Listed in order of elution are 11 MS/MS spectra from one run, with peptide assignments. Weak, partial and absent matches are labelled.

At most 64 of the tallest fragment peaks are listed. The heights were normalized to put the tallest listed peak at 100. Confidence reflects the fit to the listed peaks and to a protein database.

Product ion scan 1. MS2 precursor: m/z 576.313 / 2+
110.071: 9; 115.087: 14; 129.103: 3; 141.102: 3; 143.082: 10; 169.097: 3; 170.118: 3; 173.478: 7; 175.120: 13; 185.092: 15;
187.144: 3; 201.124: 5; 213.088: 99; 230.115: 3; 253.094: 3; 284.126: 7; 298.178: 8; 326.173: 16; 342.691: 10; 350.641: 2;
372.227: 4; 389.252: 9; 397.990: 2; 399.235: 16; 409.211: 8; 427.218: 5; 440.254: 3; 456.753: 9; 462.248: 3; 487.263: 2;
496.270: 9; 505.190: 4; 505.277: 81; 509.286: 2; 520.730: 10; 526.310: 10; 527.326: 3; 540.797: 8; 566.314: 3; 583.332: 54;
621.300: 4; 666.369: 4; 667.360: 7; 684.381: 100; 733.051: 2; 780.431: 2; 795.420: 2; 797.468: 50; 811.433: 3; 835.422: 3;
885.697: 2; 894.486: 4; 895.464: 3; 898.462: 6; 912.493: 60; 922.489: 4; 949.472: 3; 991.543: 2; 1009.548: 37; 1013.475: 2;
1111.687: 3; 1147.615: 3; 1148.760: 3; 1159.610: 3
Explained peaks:
| m/z | ion |
|---|---|
| 684.381 | y5 |
| 213.088 | int PD |
| 505.277 | y8²⁺ |
| 912.493 | y7 |
| 583.332 | y4 |
| 797.468 | y6 |
| 1009.548 | y8 |
| 326.173 | int PDI |
| 399.235 | y6²⁺ |
| 185.092 | int PD-CO |
| 115.087 | a2 |
| 175.120 | y1 |
| 526.310 | y3 |
| 342.691 | y5²⁺ |
| 143.082 | b2 |
| 496.270 | y8-H2O²⁺ |
| 110.071 | immonium H |
| 456.753 | y7²⁺ |
| 389.252 | y2 |
| 540.797 | y9²⁺ |
| 667.360 | y5-NH3 |
| 284.126 | int APD |
| 427.218 | int PDIT |
| 666.369 | y5-H2O |
| 621.300 | int PDITGH |
| 372.227 | y2-NH3 |
| 894.486 | y7-H2O |
| 895.464 | y7-NH3 |
| 141.102 | int AP-CO |
| 169.097 | int AP |
| 780.431 | y6-NH3 |
| 509.286 | y3-NH3 |
| 991.543 | y8-H2O |
Proposed sequence: AAPDITGHK(+86.04)R
Conf.: good

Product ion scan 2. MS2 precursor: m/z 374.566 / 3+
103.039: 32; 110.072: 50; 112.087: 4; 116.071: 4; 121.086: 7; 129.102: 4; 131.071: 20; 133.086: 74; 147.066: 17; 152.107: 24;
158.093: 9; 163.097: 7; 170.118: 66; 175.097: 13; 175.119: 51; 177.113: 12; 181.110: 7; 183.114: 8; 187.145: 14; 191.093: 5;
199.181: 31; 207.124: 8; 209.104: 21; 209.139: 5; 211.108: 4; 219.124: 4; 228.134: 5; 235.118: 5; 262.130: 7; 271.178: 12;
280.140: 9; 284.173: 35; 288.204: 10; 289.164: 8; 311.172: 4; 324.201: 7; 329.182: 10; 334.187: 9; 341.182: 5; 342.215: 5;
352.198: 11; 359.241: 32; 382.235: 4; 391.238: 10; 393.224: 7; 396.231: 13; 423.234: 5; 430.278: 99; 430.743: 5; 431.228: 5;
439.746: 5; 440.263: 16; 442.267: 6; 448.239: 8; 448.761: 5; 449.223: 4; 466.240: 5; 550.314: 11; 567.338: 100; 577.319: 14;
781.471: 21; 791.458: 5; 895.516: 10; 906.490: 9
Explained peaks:
| m/z | ion |
|---|---|
| 567.338 | y5 |
| 430.278 | y4 |
| 175.119 | y1 |
| 110.072 | immonium H |
| 284.173 | y5²⁺ |
| 359.241 | y3 |
| 199.181 | a2 |
| 209.104 | int HA |
| 781.471 | y6 |
| 271.178 | y2-NH3 |
| 352.198 | int K(+86.04)H |
| 550.314 | y5-NH3 |
| 391.238 | y6²⁺ |
| 329.182 | int NK(+86.04) |
| 895.516 | y7 |
| 288.204 | y2 |
| 158.093 | y1-NH3 |
| 280.140 | int HAA |
| 324.201 | int K(+86.04)H-CO |
| 181.110 | int HA-CO |
| 393.224 | int HAAL |
| 442.267 | int LNK(+86.04) |
| 228.134 | int LN |
| 439.746 | y7-NH3²⁺ |
| 342.215 | y3-NH3 |
| 466.240 | int NK(+86.04)H |
| 423.234 | int K(+86.04)HA |
| 112.087 | immonium R-NH3 |
Proposed sequence: LLNK(+86.04)HAALR
Conf.: good

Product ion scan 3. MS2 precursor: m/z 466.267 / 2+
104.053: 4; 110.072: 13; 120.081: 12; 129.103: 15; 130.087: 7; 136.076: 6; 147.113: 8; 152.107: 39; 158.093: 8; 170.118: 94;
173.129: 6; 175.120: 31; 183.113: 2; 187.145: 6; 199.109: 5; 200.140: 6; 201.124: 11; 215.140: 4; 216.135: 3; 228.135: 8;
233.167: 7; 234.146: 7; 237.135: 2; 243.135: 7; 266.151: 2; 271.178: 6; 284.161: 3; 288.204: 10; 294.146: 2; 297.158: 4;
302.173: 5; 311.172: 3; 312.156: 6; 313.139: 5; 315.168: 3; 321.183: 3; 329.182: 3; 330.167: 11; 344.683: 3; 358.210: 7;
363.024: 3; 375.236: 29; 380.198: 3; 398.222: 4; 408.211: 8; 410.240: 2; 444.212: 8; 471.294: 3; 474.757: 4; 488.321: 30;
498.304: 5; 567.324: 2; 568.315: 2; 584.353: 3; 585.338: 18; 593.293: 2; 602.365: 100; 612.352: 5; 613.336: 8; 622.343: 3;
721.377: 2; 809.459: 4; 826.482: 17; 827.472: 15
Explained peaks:
| m/z | ion |
|---|---|
| 602.365 | y5 |
| 175.120 | y1 |
| 488.321 | y4 |
| 375.236 | y3 |
| 585.338 | y5-NH3 |
| 201.124 | int LS |
| 330.167 | b2 |
| 288.204 | y2 |
| 158.093 | y1-NH3 |
| 228.135 | int NL |
| 444.212 | b3 |
| 358.210 | y3-NH3 |
| 312.156 | b2-H2O |
| 271.178 | y2-NH3 |
| 200.140 | int NL-CO |
| 173.129 | int LS-CO |
| 302.173 | a2 |
| 313.139 | b2-NH3 |
| 297.158 | int NLS-H2O |
| 315.168 | int NLS |
| 329.182 | int K(+86.04)N |
| 584.353 | y5-H2O |
| 471.294 | y4-NH3 |
| 183.113 | int LS-H2O |
Proposed sequence: DK(+86.04)NLSLR
Conf.: good

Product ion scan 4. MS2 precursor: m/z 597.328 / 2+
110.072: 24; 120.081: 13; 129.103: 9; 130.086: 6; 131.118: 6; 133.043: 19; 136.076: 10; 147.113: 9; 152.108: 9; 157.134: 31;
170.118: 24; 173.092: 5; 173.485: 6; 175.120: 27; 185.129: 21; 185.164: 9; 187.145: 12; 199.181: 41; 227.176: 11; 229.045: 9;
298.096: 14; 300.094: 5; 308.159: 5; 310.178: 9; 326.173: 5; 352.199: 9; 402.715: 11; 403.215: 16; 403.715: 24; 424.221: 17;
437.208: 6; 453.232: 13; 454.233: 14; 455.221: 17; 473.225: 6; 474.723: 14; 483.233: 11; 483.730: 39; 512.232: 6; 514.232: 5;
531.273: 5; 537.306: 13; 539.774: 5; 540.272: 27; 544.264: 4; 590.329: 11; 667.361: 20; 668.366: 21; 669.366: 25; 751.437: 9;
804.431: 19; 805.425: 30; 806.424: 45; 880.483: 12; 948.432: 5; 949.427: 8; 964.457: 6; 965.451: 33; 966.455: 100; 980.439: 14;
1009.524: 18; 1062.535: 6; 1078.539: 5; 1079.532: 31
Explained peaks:
| m/z | ion |
|---|---|
| 157.134 | a2 |
| 185.129 | b2 |
| 1009.524 | y7 |
| 424.221 | y3 |
| 537.306 | y4 |
| 880.483 | y6 |
| 136.076 | immonium Y |
| 129.103 | y1-H2O |
| 147.113 | y1 |
| 751.437 | y5 |
| 310.178 | y2 |
| 130.086 | y1-NH3 |
Proposed sequence: LAEEK(+86.04)LNYK
Conf.: fair

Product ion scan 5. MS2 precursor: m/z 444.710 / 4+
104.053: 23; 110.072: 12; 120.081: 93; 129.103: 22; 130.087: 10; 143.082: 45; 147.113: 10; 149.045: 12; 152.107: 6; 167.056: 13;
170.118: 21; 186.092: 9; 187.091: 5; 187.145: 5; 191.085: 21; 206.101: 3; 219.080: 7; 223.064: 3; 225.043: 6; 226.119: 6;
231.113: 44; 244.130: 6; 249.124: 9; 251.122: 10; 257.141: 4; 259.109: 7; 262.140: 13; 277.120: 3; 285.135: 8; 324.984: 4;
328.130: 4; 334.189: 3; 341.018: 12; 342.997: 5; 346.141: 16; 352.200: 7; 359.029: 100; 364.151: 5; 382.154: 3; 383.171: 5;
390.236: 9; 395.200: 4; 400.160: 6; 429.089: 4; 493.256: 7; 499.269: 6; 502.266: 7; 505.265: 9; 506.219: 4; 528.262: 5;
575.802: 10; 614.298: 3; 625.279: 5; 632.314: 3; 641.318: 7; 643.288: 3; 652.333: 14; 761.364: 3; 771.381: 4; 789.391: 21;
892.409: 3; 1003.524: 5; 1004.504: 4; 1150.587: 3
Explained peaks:
| m/z | ion |
|---|---|
| 120.081 | immonium F |
| 104.053 | immonium M |
| 129.103 | y1-H2O |
| 191.085 | int SM-CO |
| 789.391 | y6 |
| 346.141 | b3-H2O |
| 652.333 | y5 |
| 262.140 | y2 |
| 110.072 | immonium H |
| 147.113 | y1 |
| 130.087 | y1-NH3 |
| 575.802 | y8²⁺ |
| 249.124 | a2 |
| 390.236 | y3 |
| 505.265 | y4 |
| 285.135 | int HF |
| 219.080 | int SM |
| 493.256 | y7-H2O²⁺ |
| 352.200 | int K(+86.04)H |
| 259.109 | b2-H2O |
| 502.266 | y7²⁺ |
| 641.318 | y9²⁺ |
| 499.269 | int FK(+86.04)H |
| 244.130 | y2-H2O |
| 400.160 | int HFD |
| 1003.524 | y7 |
| 364.151 | b3 |
| 528.262 | int HFDK |
| 771.381 | y6-H2O |
| 257.141 | int HF-CO |
| 395.200 | y6²⁺ |
| 614.298 | int K(+86.04)HFD |
| 1150.587 | y8 |
| 632.314 | y9-H2O²⁺ |
| 277.120 | b2 |
Proposed sequence: EFSMMFK(+86.04)HFDKDK
Conf.: good

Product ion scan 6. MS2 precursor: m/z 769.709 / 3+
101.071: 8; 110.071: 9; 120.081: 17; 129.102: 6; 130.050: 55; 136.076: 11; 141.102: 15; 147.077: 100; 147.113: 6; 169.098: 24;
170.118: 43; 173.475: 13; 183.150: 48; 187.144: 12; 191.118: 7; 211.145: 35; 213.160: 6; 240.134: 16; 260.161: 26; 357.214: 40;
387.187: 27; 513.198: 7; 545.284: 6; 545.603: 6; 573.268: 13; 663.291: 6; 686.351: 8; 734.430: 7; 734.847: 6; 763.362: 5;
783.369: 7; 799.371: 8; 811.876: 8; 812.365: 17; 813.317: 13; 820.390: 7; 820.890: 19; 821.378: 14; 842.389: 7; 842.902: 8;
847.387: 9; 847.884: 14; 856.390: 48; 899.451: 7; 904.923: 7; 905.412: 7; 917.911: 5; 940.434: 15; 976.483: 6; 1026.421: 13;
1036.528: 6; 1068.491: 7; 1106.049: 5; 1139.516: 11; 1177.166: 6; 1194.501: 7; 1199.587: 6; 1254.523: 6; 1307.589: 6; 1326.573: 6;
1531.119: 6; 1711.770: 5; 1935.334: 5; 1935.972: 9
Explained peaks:
| m/z | ion |
|---|---|
| 147.077 | y1 |
| 130.050 | y1-NH3 |
| 183.150 | int PL-CO |
| 856.390 | b14²⁺ |
| 357.214 | y3 |
| 211.145 | int PL |
| 387.187 | b3 |
| 260.161 | y2 |
| 169.098 | int AP |
| 240.134 | int APA |
| 940.434 | b16²⁺ |
| 141.102 | int AP-CO |
| 847.884 | b14-H2O²⁺ iso1 |
| 573.268 | b4 |
| 136.076 | immonium Y |
| 847.387 | b14-H2O²⁺ |
| 110.071 | immonium H |
| 686.351 | b5 |
| 101.071 | immonium Q |
| 783.369 | b6-NH3 |
| 1199.587 | b9 |
| 1036.528 | b8 |
| 1711.770 | b14 |
Proposed sequence: DGK(+86.04)WLNVHYHC(+57.02)SGAPAAPLQ
Conf.: good

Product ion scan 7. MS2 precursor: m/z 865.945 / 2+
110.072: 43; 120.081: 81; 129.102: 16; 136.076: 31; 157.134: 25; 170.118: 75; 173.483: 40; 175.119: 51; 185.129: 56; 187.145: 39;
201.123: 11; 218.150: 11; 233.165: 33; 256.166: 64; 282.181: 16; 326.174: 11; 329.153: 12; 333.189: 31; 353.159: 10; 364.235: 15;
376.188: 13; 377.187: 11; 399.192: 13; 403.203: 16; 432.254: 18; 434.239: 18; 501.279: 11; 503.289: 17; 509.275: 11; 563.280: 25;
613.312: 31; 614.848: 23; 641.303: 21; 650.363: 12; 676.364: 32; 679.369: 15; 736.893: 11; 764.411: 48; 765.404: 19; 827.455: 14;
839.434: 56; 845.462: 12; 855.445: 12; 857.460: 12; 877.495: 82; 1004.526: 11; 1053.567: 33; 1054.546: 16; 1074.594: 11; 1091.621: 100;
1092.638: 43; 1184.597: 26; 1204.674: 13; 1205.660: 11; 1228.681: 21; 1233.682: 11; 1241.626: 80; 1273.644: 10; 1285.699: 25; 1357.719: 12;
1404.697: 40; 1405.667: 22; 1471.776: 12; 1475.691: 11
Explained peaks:
| m/z | ion |
|---|---|
| 1241.626 | y10 |
| 256.166 | b3 |
| 185.129 | b2 |
| 839.434 | y7 |
| 175.119 | y1 |
| 1404.697 | y11 |
| 1053.567 | y8 |
| 676.364 | y6 |
| 333.189 | y3 |
| 136.076 | immonium Y |
| 1184.597 | y9 |
| 157.134 | a2 |
| 563.280 | y5 |
| 434.239 | y4 |
| 403.203 | int GMK(+86.04) |
Proposed sequence: LAAAYGMK(+86.04)YIETSAR
Conf.: good

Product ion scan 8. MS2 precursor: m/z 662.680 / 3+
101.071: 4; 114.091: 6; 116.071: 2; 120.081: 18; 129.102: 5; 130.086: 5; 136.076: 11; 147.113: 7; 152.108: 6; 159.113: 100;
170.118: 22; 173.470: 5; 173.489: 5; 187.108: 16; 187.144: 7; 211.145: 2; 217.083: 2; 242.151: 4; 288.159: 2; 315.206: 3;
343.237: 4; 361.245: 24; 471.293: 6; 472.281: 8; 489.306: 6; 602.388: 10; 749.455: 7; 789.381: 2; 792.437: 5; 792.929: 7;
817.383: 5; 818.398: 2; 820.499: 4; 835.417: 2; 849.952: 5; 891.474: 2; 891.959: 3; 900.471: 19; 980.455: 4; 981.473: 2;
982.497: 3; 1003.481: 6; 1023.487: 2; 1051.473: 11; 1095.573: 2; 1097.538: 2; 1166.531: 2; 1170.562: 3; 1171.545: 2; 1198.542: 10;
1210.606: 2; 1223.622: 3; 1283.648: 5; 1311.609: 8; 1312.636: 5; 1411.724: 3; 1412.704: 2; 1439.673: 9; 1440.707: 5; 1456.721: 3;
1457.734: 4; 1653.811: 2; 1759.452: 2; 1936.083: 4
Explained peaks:
| m/z | ion |
|---|---|
| 159.113 | a2 |
| 361.245 | y2 |
| 900.471 | y14²⁺ |
| 120.081 | immonium F |
| 187.108 | b2 |
| 136.076 | immonium Y |
| 602.388 | y4 |
| 472.281 | y3-NH3 |
| 147.113 | y1 |
| 749.455 | y5 |
| 471.293 | y3-H2O |
| 489.306 | y3 |
| 1003.481 | b9 |
| 792.437 | y12²⁺ |
| 130.086 | y1-NH3 |
| 129.102 | y1-H2O |
| 849.952 | y13²⁺ |
| 343.237 | y2-H2O |
| 820.499 | y6 |
| 101.071 | immonium Q |
| 242.151 | int LQ |
| 891.959 | y14-NH3²⁺ |
| 891.474 | y14-H2O²⁺ |
| 1095.573 | y8-NH3 |
| 217.083 | int TD |
| 1166.531 | b10 |
| 1210.606 | y9-NH3 |
| 288.159 | b3 |
Proposed sequence: SVTDSIRDEYAFLQK(+86.04)K
Conf.: good

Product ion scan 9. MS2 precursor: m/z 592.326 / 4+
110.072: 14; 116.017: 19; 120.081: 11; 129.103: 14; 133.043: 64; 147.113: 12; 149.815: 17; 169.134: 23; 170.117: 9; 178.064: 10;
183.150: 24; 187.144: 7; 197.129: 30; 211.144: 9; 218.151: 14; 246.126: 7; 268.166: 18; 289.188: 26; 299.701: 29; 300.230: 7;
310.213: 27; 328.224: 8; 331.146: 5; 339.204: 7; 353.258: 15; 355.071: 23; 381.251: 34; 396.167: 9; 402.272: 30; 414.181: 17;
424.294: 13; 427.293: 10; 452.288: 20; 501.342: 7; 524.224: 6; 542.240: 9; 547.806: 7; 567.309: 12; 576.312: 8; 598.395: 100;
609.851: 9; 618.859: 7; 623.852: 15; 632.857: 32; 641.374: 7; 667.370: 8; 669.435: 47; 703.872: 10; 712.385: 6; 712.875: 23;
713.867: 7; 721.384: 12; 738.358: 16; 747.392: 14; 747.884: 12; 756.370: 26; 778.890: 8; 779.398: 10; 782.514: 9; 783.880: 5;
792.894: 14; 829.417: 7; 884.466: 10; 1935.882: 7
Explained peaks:
| m/z | ion |
|---|---|
| 598.395 | y6 |
| 133.043 | immonium C(cam) |
| 669.435 | y7 |
| 381.251 | int PIGL |
| 632.857 | b11²⁺ |
| 197.129 | int PV |
| 402.272 | y4 |
| 299.701 | y6²⁺ |
| 310.213 | int PVL |
| 756.370 | b6 |
| 289.188 | y3 |
| 183.150 | int PI-CO |
| 169.134 | int PV-CO |
| 712.875 | b12²⁺ |
| 452.288 | int PVLAA |
| 268.166 | int PIG |
| 414.181 | b3 |
| 738.358 | b6-H2O |
| 623.852 | b11-H2O²⁺ |
| 792.894 | b13²⁺ |
| 218.151 | y2 |
| 110.072 | immonium H |
| 129.103 | y1-H2O |
| 147.113 | y1 |
| 567.309 | b10-H2O²⁺ |
| 120.081 | immonium F |
| 703.872 | b12-H2O²⁺ |
| 884.466 | b7 |
| 542.240 | b5 |
| 396.167 | b3-H2O |
| 211.144 | int PI |
| 782.514 | y8 |
| 576.312 | b10²⁺ |
| 501.342 | y5 |
| 547.806 | b9²⁺ |
| 524.224 | b5-H2O |
| 331.146 | int GLC(+57.02) |
| 783.880 | b13-H2O²⁺ |
Proposed sequence: EFHGAK(+86.04)KPIGLC(+57.02)C(+57.02)IAPVLAAK
Conf.: good

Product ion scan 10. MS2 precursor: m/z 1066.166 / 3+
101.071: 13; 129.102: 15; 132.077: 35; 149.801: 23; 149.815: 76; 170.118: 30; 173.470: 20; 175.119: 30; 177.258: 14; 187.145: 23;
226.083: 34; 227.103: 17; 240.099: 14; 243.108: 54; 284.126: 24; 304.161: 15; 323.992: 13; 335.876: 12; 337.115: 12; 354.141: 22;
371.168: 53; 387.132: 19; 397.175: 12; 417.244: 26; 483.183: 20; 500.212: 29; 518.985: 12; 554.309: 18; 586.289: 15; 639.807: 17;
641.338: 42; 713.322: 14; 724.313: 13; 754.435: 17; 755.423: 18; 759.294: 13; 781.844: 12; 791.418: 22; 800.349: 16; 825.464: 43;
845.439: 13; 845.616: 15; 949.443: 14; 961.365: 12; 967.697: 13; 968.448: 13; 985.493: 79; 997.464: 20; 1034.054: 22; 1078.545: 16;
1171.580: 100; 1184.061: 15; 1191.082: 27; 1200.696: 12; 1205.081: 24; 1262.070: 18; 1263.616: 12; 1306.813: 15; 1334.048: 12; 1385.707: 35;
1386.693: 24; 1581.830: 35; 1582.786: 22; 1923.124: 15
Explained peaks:
| m/z | ion |
|---|---|
| 1171.580 | y9 |
| 985.493 | y8 |
| 243.108 | b2 |
| 371.168 | b3 |
| 825.464 | y7 |
| 641.338 | y5 |
| 1581.830 | y12 |
| 1385.707 | y10 |
| 226.083 | b2-NH3 |
| 175.119 | y1 |
| 500.212 | b4 |
| 1191.082 | y20²⁺ |
| 417.244 | y3 |
| 284.126 | int PEG |
| 354.141 | b3-NH3 |
| 791.418 | y12²⁺ |
| 483.183 | b4-NH3 |
| 387.132 | int C(+57.02)PE |
| 554.309 | y4 |
| 754.435 | y6 |
| 227.103 | int PE |
| 304.161 | y2 |
| 586.289 | y9²⁺ |
| 101.071 | immonium Q |
Proposed sequence: NQQEGVC(+57.02)PEGSIDNSPVK(+86.04)WC(+57.02)ALSHLER
Conf.: good

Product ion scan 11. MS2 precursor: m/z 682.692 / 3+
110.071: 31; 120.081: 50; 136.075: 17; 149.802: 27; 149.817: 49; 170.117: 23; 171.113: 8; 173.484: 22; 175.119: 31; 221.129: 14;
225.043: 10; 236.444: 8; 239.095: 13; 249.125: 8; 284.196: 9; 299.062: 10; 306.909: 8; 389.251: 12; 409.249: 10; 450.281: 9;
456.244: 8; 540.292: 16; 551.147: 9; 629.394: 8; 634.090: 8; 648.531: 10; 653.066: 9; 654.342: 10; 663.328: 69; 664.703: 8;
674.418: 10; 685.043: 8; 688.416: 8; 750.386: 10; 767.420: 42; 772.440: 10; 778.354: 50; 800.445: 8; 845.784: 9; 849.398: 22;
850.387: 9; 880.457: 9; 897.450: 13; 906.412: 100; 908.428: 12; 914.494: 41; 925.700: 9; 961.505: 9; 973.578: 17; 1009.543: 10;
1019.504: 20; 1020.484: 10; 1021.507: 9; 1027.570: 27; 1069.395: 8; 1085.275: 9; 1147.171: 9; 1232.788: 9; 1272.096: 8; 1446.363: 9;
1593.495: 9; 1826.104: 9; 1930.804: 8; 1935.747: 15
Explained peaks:
| m/z | ion |
|---|---|
| 906.412 | y9 |
| 663.328 | y6 |
| 120.081 | immonium F |
| 778.354 | y7 |
| 767.420 | b6 |
| 914.494 | b7 |
| 175.119 | y1 |
| 1027.570 | b8 |
| 849.398 | y8 |
| 1019.504 | y10 |
| 540.292 | int PPK(+86.04)M |
| 897.450 | b7-NH3 |
| 389.251 | y3 |
| 750.386 | b6-NH3 |
| 409.249 | int PPK(+86.04) |
| 654.342 | b5 |
| 1009.543 | b8-H2O |
| 284.196 | int LLG |
| 171.113 | int LG |
| 800.445 | int PPK(+86.04)MLF |
Proposed sequence: NPPK(+86.04)MLFLLGADGGC(+57.02)ITR
Conf.: fair

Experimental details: The material is from Mus musculus. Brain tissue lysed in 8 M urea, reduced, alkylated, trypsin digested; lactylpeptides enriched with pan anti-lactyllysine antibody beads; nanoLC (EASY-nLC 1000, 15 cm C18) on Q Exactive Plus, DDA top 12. The protease used was trypsin. MS/MS on Q Exactive Plus, fragmentation by HCD.